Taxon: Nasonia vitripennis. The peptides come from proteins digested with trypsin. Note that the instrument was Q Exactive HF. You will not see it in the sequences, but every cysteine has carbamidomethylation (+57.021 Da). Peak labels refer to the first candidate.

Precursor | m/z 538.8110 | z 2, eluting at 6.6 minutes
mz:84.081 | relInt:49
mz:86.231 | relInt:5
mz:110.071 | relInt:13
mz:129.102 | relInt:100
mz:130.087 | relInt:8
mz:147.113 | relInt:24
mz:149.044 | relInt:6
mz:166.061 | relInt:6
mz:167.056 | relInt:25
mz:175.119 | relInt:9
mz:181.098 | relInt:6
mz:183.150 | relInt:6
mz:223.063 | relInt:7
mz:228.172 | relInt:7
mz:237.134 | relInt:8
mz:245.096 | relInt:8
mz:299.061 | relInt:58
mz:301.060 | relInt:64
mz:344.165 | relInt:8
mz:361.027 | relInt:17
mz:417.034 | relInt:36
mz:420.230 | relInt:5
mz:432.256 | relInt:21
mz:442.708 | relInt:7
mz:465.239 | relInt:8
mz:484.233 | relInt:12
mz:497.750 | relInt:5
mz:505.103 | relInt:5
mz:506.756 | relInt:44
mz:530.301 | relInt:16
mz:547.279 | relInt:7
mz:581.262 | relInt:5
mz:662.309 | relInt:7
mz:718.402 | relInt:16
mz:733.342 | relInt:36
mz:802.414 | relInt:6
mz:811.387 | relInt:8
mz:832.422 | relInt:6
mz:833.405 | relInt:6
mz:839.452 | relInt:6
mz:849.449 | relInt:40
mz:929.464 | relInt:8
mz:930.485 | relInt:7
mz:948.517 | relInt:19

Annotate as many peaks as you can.
84.081 imm K-NH3; 129.102 y1-H2O; 130.087 y1-NH3; 147.113 y1; 228.172 b2; 530.301 precursor-NH3++; 718.402 y6; 802.414 b7; 832.422 y7-NH3; 849.449 y7; 948.517 y8

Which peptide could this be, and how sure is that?
1. KVMSQEVKK 99%

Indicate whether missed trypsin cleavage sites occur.
Missed after K1 and K8; count 2.